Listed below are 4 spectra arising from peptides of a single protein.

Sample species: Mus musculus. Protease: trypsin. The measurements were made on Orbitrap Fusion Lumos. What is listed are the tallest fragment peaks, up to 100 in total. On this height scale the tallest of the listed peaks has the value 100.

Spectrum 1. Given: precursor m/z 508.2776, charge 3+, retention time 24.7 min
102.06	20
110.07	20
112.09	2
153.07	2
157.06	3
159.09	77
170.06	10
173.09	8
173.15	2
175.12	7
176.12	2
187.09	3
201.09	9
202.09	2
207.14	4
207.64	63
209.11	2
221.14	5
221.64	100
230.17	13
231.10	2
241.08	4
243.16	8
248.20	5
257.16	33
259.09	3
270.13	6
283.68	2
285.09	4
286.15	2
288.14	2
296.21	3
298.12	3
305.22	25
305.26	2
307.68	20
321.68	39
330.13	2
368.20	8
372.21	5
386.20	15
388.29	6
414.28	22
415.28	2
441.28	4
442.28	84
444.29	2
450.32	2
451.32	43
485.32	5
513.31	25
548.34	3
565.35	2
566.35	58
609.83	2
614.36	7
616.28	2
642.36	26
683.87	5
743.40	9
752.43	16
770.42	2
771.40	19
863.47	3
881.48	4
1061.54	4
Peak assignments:
ion	m/z
E immonium	102.06
H immonium	110.07
W immonium	159.09
internal-AE-CO	173.09
internal-AE	201.09
internal-AE+i	202.09
b1²⁺	221.64
internal-EE-CO	231.10
internal-EE-H2O	241.08
b2²⁺	257.16
internal-EE	259.09
y2²⁺	283.68
cleaved tag	305.22
b3²⁺	321.68
internal-AEE	330.13
y3-NH3²⁺	368.20
b4²⁺	386.20
a1	414.28
b1	442.28
y1	451.32
a2	485.32
b2	513.31
y2-H2O	548.34
y2	566.35
a3	614.36
b3	642.36
a4	743.40
y3	752.43
b4	771.40
y4-H2O	863.47
Top candidate: [TMTpro]-HAEEWDK[TMTpro]
ID confidence: very strong, 99%

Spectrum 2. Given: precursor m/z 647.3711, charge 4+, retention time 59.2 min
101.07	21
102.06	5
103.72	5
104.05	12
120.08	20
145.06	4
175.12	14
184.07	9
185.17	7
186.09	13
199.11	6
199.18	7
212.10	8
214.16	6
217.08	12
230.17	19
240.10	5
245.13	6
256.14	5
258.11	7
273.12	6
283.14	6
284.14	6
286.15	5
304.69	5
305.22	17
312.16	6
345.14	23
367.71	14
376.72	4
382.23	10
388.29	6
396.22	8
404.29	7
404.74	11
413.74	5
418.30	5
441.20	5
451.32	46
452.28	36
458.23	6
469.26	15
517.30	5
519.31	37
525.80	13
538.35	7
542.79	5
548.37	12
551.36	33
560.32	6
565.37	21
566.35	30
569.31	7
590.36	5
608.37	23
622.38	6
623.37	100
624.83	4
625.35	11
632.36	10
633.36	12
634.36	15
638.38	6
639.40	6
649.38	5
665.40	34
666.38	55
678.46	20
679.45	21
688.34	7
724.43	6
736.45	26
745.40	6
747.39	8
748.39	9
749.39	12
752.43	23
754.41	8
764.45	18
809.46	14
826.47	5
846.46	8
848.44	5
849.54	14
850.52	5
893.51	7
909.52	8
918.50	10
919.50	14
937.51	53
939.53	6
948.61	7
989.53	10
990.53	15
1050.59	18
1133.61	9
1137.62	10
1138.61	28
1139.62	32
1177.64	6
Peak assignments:
ion	m/z
Q immonium	101.07
E immonium	102.06
M immonium	104.05
F immonium	120.08
internal-SGQ	273.12
cleaved tag	305.22
internal-SEQ	345.14
y1	451.32
b1	452.28
b2	551.36
y2	566.35
b3-H2O	590.36
b3	608.37
y3	623.37
b4	665.40
a5	724.43
y4	736.45
b5	752.43
b6	809.46
y5	849.54
y14-NH3²⁺	909.52
b7-H2O	919.50
b7	937.51
y6	948.61
b8	1050.59
b9	1137.62
Top candidate: [TMTpro]-FVGGSGQISEQIMVLLGDK[TMTpro]
ID confidence: very strong, 99%

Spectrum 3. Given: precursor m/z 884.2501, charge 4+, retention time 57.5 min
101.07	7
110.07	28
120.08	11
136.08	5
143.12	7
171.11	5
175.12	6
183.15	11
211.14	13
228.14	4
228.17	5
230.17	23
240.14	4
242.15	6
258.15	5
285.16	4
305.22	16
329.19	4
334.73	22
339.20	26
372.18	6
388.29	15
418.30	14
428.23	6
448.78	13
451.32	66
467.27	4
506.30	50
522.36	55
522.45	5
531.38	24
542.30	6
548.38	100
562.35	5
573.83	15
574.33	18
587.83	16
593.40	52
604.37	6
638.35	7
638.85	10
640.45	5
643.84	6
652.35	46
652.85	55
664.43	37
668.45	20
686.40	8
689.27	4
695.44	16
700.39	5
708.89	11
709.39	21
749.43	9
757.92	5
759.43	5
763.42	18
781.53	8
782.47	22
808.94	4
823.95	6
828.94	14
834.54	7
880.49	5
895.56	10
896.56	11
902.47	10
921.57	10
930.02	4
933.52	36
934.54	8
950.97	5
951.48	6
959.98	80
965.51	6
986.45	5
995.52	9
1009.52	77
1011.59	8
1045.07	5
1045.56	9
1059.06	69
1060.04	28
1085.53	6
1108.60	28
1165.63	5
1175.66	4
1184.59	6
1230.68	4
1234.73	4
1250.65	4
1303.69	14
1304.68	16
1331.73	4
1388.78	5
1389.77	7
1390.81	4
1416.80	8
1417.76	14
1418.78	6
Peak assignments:
ion	m/z
H immonium	110.07
F immonium	120.08
internal-IG-CO	143.12
internal-IG	171.11
internal-IGG	228.14
internal-GIS-H2O	240.14
internal-GLA	242.15
internal-GIS	258.15
internal-IGGG	285.16
cleaved tag	305.22
internal-SGLA	329.19
b3	372.18
y1	451.32
b5²⁺	467.27
y2	522.36
internal-EK[TMTpro]	562.35
y3	593.40
y4	664.43
b11²⁺	763.42
b12²⁺	828.94
y6	834.54
b13²⁺	902.47
y7	921.57
b5	933.52
b14-H2O²⁺	950.97
b14-NH3²⁺	951.48
b14²⁺	959.98
b15²⁺	1009.52
b16²⁺	1059.06
b17²⁺	1108.60
b8	1230.68
b21²⁺	1250.65
b9	1331.73
b10	1388.78
Top candidate: [Acetyl]-TDLEK[TMTpro]PSITGHMFDVVVIGGGISGLAAAK[TMTpro]
ID confidence: very strong, 99%
Probable co-eluting peptide: [TMTpro]-ILHIDDYELPLQLSFPK[TMTpro] (3+), giving b2 531.38, y2 548.38, b3 668.45, y3 695.44, b4 781.53, y4 782.47, y5 895.56, b5 896.56, b6 1011.59, b8 1303.69

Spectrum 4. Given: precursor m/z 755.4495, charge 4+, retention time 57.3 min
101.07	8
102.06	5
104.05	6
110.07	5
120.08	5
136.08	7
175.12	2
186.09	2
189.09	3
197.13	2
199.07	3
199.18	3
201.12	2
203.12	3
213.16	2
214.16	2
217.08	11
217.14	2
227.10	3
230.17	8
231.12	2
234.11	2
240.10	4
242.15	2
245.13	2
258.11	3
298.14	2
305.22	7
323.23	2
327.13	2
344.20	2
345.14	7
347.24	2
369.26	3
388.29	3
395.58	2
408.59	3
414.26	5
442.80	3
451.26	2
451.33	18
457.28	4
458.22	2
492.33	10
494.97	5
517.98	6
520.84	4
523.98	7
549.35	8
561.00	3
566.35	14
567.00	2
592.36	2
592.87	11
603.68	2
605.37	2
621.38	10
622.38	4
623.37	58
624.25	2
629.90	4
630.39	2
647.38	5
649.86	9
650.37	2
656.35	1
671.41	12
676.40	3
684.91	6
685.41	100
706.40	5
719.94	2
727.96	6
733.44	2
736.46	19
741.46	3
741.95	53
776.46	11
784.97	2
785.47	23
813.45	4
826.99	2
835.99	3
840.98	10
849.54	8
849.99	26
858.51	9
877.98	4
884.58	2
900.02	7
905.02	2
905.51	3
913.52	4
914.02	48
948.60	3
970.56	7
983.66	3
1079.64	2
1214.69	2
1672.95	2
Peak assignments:
ion	m/z
Q immonium	101.07
E immonium	102.06
M immonium	104.05
F immonium	120.08
internal-GQ	186.09
internal-SE-CO	189.09
internal-SE-H2O	199.07
internal-IS	201.12
internal-MV-CO	203.12
internal-VL	213.16
internal-QI-CO	214.16
internal-SE	217.08
internal-IM-CO	217.14
internal-MV	231.12
internal-EQ-H2O	240.10
internal-QI	242.15
internal-IM	245.13
internal-EQ	258.11
cleaved tag	305.22
internal-SEQ-H2O	327.13
internal-IMV	344.20
internal-SEQ	345.14
b1²⁺	369.26
b2²⁺	442.80
b3²⁺	492.33
b4²⁺	520.84
b5²⁺	549.35
y2	566.35
b6²⁺	592.87
y3-H2O	605.37
b7²⁺	621.38
y3	623.37
b8²⁺	685.41
b9-NH3²⁺	733.44
y4	736.46
b9²⁺	741.95
b10-H2O²⁺	776.46
b10²⁺	785.47
b11-H2O²⁺	840.98
y5	849.54
b11²⁺	849.99
b2	884.58
b12-H2O²⁺	905.02
b12-NH3²⁺	905.51
b12²⁺	914.02
b13²⁺	970.56
b3	983.66
Top candidate: [TMTpro]-K[TMTpro]FVGGSGQISEQIMVLLGDK[TMTpro]
ID confidence: very strong, 99%

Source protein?
Amine oxidase [flavin-containing] A (Maoa, Q64133).

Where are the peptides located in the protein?
TDLEKPSITGHMFDVVVIGGGISGLAAAK (2-30), HAEEWDK (148-154), KFVGGSGQISEQIMVLLGDK (218-237), FVGGSGQISEQIMVLLGDK (219-237).

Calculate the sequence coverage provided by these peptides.
The coverage comes to 56 of 526 residues, or 11%.